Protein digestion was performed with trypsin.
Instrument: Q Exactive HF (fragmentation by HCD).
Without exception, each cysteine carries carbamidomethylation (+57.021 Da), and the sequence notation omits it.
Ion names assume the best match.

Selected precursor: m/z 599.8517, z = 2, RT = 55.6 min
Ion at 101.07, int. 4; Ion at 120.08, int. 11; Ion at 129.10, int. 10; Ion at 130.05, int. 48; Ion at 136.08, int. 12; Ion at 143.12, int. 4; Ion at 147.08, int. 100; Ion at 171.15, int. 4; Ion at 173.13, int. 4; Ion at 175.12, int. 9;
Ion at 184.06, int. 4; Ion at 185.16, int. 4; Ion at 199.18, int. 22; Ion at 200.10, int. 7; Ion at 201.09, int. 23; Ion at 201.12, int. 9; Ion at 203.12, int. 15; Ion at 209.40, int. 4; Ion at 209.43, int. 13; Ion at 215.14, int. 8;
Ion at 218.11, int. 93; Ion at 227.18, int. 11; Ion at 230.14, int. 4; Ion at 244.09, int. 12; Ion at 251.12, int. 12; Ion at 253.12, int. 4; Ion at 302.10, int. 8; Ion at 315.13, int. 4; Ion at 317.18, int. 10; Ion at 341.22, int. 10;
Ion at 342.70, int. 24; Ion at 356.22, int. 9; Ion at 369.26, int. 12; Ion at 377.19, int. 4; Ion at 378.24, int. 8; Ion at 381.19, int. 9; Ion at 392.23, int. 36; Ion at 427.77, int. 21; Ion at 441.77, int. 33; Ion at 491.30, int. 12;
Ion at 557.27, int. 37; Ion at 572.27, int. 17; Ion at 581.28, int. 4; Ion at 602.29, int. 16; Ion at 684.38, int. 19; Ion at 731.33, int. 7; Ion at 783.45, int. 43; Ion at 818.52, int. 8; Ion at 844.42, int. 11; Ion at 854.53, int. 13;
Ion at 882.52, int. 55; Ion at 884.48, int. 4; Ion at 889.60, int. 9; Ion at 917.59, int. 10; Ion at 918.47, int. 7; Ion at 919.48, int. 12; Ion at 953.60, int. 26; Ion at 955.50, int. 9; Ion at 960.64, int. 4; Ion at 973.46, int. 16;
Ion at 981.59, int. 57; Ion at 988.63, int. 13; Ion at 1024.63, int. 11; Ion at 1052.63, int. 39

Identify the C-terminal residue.
Q, that is, glutamine.

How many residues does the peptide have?
11 residues.

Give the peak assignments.
Imm-Q at 101.07; y1-NH3 at 130.05; y1 at 147.08; a2 at 185.16; y2-H2O at 200.10; y2-NH3 at 201.09; y2 at 218.11; y3 at 317.18; b6^2 at 342.70; b3 at 369.26; b7^2 at 392.23; b8^2 at 441.77; b9^2 at 491.30; b6 at 684.38; b7 at 783.45; b8-CH4SO at 818.52; a8 at 854.53; b8 at 882.52; b9-CH4SO at 917.59; a9 at 953.60; b9 at 981.59; b10-CH4SO at 988.63; a10 at 1024.63; b10 at 1052.63

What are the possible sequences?
VLRPAM(ox)VVVAQ (confidence 99%)

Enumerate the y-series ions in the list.
y1, y2 and y3.